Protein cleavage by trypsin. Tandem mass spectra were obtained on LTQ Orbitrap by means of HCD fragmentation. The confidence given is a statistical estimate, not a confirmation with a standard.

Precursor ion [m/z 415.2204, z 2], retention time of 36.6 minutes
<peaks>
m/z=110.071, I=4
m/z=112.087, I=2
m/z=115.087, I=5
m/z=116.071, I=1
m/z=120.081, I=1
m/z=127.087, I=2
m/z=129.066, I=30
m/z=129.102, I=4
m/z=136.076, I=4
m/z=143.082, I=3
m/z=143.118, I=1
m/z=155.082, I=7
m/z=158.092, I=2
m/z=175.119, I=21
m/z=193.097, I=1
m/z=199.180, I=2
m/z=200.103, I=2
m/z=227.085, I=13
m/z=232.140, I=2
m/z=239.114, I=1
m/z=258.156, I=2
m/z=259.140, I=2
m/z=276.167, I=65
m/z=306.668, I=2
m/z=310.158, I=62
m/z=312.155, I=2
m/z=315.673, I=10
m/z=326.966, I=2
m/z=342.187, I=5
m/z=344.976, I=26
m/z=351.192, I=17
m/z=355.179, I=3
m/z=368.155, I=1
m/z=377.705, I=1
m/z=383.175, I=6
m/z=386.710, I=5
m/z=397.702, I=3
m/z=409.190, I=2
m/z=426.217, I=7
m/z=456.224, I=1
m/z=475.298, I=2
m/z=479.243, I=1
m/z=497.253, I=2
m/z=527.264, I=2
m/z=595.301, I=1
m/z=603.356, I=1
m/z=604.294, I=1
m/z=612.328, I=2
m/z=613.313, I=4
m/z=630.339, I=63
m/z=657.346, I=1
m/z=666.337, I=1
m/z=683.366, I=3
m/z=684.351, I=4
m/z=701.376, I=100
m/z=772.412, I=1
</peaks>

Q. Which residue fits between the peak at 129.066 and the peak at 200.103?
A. The peaks are 71.037 apart, matching alanine (A) with residue mass 71.037.

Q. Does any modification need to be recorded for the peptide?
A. No, nothing to report.

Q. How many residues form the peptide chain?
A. 9 amino acid residues.

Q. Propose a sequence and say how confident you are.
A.
  GAAGFPGPR (prob. 90%)

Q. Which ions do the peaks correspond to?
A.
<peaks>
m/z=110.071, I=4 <?>
m/z=112.087, I=2 <immonium R-NH3>
m/z=115.087, I=5 <int(AA-CO)>
m/z=116.071, I=1 <?>
m/z=120.081, I=1 <immonium F>
m/z=127.087, I=2 <int(PG-CO)>
m/z=129.066, I=30 <b2>
m/z=129.102, I=4 <?>
m/z=136.076, I=4 <?>
m/z=143.082, I=3 <int(AA)>
m/z=143.118, I=1 <?>
m/z=155.082, I=7 <int(PG)>
m/z=158.092, I=2 <y1-NH3>
m/z=175.119, I=21 <y1>
m/z=193.097, I=1 <?>
m/z=199.180, I=2 <?>
m/z=200.103, I=2 <b3>
m/z=227.085, I=13 <?>
m/z=232.140, I=2 <?>
m/z=239.114, I=1 <b4-H2O>
m/z=258.156, I=2 <?>
m/z=259.140, I=2 <?>
m/z=276.167, I=65 <?>
m/z=306.668, I=2 <?>
m/z=310.158, I=62 <?>
m/z=312.155, I=2 <?>
m/z=315.673, I=10 <y6²⁺>
m/z=326.966, I=2 <?>
m/z=342.187, I=5 <?>
m/z=344.976, I=26 <?>
m/z=351.192, I=17 <y7²⁺>
m/z=355.179, I=3 <?>
m/z=368.155, I=1 <?>
m/z=377.705, I=1 <?>
m/z=383.175, I=6 <?>
m/z=386.710, I=5 <y8²⁺>
m/z=397.702, I=3 <?>
m/z=409.190, I=2 <?>
m/z=426.217, I=7 <?>
m/z=456.224, I=1 <?>
m/z=475.298, I=2 <?>
m/z=479.243, I=1 <?>
m/z=497.253, I=2 <?>
m/z=527.264, I=2 <?>
m/z=595.301, I=1 <?>
m/z=603.356, I=1 <?>
m/z=604.294, I=1 <?>
m/z=612.328, I=2 <?>
m/z=613.313, I=4 <y6-NH3>
m/z=630.339, I=63 <y6>
m/z=657.346, I=1 <?>
m/z=666.337, I=1 <?>
m/z=683.366, I=3 <?>
m/z=684.351, I=4 <y7-NH3>
m/z=701.376, I=100 <y7>
m/z=772.412, I=1 <y8>
</peaks>

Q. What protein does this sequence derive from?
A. Collagen alpha-6(VI) chain (Col6a6, Q8C6K9), residues 1635 to 1643.

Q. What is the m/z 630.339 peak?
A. It is y6 at m/z 630.339: the last 6 residues (GFPGPR), charge 1+.